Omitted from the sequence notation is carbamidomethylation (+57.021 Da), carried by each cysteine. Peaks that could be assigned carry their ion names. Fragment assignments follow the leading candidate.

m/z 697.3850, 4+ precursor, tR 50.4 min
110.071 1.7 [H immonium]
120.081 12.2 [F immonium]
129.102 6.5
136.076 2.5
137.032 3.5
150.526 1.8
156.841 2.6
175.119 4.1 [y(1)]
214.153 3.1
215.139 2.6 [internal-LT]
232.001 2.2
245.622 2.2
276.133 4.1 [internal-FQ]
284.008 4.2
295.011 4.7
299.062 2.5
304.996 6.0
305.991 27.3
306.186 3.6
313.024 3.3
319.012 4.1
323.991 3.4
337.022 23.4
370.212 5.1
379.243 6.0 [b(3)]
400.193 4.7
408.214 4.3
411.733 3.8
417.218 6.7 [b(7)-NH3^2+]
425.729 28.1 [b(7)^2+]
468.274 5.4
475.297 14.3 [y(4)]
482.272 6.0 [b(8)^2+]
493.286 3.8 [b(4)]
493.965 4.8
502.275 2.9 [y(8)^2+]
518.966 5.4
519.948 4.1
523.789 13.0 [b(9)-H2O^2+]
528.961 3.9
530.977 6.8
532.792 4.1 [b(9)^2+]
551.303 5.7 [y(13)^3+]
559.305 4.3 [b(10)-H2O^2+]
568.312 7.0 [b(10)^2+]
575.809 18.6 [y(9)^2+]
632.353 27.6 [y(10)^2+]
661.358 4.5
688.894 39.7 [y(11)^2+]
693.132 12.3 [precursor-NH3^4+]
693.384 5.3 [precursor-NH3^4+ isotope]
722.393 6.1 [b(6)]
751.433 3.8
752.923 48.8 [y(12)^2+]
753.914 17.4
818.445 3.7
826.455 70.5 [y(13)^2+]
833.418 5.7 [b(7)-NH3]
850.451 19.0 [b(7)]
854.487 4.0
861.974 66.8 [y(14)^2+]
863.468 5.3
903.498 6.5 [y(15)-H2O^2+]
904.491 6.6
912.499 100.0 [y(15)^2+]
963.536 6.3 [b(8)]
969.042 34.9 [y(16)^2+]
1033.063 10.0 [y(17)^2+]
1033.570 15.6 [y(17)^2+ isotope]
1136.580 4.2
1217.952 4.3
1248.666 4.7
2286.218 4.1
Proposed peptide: KHLNTQQLTAFQLLFAWRDKTAR, 0.99
Modifications: none | Theoretical neutral mass: 2785.5140 Da | Precursor error: -1.1 ppm | Matched intensity: 74% | Measured neutral mass: 2785.511 Da | Order not fixed by the main ion series: K1-L3, T5-Q6, A16-D19, K20-A22

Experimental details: Organism: Homo sapiens. The digestion used trypsin. Fragmentation type: HCD.